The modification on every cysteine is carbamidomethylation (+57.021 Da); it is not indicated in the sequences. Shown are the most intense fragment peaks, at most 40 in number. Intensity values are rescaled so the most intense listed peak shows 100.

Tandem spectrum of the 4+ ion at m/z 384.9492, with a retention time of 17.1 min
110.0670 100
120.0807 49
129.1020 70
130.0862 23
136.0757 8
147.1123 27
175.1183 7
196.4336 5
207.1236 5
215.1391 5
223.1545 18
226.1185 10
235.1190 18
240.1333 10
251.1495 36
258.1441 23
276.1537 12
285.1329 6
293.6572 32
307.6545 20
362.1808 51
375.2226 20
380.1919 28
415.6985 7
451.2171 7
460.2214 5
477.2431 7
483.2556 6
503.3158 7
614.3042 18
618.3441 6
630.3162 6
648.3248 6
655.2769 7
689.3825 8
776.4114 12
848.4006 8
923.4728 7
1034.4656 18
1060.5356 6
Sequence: HLEPHFSADKVEK [99%]
Chemical formula: C69H105N19O21; Theoretical neutral mass: 1535.7732 Da; Precursor error: -3.6 ppm; Explained intensity: 73%; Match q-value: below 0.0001; From protein: 2-methylcitrate dehydratase (SMACR_01359, A0A8S8ZW27); Residues: 522-534; Precursor neutral mass: 1535.768 Da
Assigned peaks: 129.10 -> y1-H2O+ | 362.18 -> b3-H2O+ | 120.08 -> F immonium | 251.15 -> b2+ | 380.19 -> b3+ | 147.11 -> y1+ | 258.14 -> y2-H2O+ | 130.09 -> y1-NH3+ | 307.65 -> b5++ | 375.22 -> y3+ | 223.15 -> a2+ | 235.12 -> int(PH) | 1034.47 -> b9+ | 614.30 -> b5+ | 276.15 -> y2+ | 776.41 -> y7+ | 848.40 -> b7+ | 689.38 -> y6+ | 451.22 -> b8-H2O++ | 415.70 -> b7-H2O++ | 477.24 -> b4+ | 503.32 -> y4+ | 655.28 -> int(PHFSAD) | 923.47 -> y8+ | 618.34 -> y5+ | 285.13 -> int(HF) | 1060.54 -> y9+ | 207.12 -> int(PH-CO) | 460.22 -> b8++

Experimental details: organism=Sordaria macrospora. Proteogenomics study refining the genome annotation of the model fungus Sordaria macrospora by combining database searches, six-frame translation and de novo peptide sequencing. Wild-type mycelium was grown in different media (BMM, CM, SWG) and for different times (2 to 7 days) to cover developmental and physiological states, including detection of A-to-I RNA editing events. Sample conditions: strain: R19027 (wild type); genotype: wild type; genome: PRJNA391581; material: mycelium; time: 7 days; medium: BMM liquid medium; method: trypsin digestion, pH 8. Digested with trypsin.